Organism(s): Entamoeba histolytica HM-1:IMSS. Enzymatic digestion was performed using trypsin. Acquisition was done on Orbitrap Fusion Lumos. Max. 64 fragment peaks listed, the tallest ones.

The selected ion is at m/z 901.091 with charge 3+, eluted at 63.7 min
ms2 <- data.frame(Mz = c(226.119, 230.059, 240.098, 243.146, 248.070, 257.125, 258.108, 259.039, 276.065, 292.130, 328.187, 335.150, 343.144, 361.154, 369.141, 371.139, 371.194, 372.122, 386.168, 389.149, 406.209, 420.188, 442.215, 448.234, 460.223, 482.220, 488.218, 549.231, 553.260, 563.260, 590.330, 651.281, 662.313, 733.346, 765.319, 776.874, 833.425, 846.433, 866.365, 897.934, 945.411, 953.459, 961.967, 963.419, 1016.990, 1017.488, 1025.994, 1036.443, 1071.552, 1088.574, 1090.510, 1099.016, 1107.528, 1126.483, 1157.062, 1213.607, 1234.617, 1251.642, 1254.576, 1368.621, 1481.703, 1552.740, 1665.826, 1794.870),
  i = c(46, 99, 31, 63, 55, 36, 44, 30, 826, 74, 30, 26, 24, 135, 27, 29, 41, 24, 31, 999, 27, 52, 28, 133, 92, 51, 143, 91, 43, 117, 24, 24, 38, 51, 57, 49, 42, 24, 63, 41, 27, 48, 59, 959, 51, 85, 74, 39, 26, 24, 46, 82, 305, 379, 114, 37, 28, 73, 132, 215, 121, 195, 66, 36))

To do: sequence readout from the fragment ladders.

Given a precursor m/z of 901.091 and a charge of 3+, the neutral mass equals 2700.251 Da.

Stepping through the y ions from the C-terminus, beginning from water plus a proton (19.018):
y2 335.150: +316.132 = a gap, perhaps C(+57.02) + R
y3 448.234: +113.084 = L/I
y4 563.260: +115.026 = D
y6 765.319: +202.059 = a gap, perhaps A + M, or D + S
y7 866.365: +101.046 = T
y8 963.419: +97.054 = P
y9 1126.483: +163.064 = Y
y10 1254.576: +128.093 = K
y11 1368.621: +114.045 = N
y12 1481.703: +113.082 = L/I
y13 1552.740: +71.037 = A
y14 1665.826: +113.086 = L/I
y15 1794.870: +129.044 = E
Remaining mass between the last y ion and MH+: 906.39 = unidentified residues

b series, N-terminal residue first, counted from a proton (1.007):
b2 276.065: +275.058 = a gap, perhaps C(+57.02) + D
b3 389.149: +113.084 = L/I
b4 488.218: +99.069 = V
b5 651.281: +163.063 = Y
b? 1036.443: +385.162 = unidentified residues

From b 651.281, y 1794.870 and the neutral mass: 256.11 = perhaps Q + Q

Combined: [275.058]LVY[256.11]ELALNKYPT[202.059]DL[316.132]. These steps give only the mass of each gap. L stands for leucine or isoleucine, which have the same mass.

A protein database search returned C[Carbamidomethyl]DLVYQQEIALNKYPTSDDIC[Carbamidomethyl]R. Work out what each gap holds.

275.058 Da is C[Carbamidomethyl]D, whose residues add up to 275.058.
256.11 Da is QQ, whose residues add up to 256.117.
202.059 Da is SD, whose residues add up to 202.059.
316.132 Da is C[Carbamidomethyl]R, whose residues add up to 316.132.
Its calculated mass is 2700.252 Da, and the precursor gives 2700.251.

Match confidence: very strong, 99%
Fragment annotation:
335.15  y2
448.23  y3
563.26  y4
765.32  y6
866.37  y7
963.42  y8
1126.48  y9
1254.58  y10
1368.62  y11
1481.70  y12
1552.74  y13
776.87  y13++
1665.83  y14
1794.87  y15
897.93  y15++
961.97  y16++
1025.99  y17++
1107.53  y18++
1157.06  y19++
1213.61  y20++
276.07  b2
389.15  b3
488.22  b4
651.28  b5
1036.44  b8
945.41  y8-H2O
953.46  y16-NH3++
1016.99  y17-H2O++
1017.49  y17-NH3++
1099.02  y18-NH3++
371.14  b3-H2O
248.07  a2
361.15  a3
460.22  a4
240.10  int QE-H2O
243.15  int NK
257.13  int QQ
258.11  int QE
292.13  int YQ
328.19  int DLV
371.19  int QEI
386.17  int QQE
406.21  int NKY
420.19  int YQQ
549.23  int YQQE